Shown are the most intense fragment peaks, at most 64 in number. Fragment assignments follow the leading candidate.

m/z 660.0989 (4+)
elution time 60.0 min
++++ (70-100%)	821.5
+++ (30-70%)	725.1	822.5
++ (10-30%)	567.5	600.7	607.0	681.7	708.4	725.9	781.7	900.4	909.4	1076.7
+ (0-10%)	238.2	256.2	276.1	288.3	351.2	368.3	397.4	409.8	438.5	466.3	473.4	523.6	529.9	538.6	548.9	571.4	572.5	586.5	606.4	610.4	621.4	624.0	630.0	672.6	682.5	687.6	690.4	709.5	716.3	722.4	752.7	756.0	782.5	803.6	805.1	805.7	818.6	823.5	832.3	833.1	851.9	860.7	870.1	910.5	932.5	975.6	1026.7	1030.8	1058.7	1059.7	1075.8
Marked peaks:
m/z 288.3: y2 +LR
m/z 473.4: y3 +K(cam)
m/z 610.4: y4 +H
m/z 818.6: y6 +HA
m/z 567.5: y9++ +SDL
m/z 725.1: y12++ +SDL
m/z 781.7: y13++ +L
m/z 832.3: y14++ +T
m/z 860.7: y15++ +G
m/z 909.4: y16++ +P
m/z 708.4: b7
m/z 821.5: b8 +L
m/z 975.6: b10 +PG
m/z 1076.7: b11 +T
m/z 600.7: y16-H2O+++
m/z 690.4: b7-H2O
m/z 681.7: y5 or y11++
m/z 709.5: b7 M+1
m/z 822.5: b8 M+1
Best match: AVGHLDDLPGTLSDLSDLHAHK(cam)LR (55%); alternatively AVGHLDDLPGTLSDLSDLHAH(cam)KLR (10%)
Precursor neutral mass: 2636.366 Da

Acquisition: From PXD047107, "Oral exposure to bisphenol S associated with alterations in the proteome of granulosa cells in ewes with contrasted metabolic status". Organism of origin: Ovis aries. Conditions of this sample: strain: Ile-de-France; material: granulosa cells from preovulatory follicles; fraction: gel band 4. Proteolysis: trypsin. Acquired on LTQ Orbitrap Velos. Fragments were measured at unit resolution, so match them within 0.5 m/z.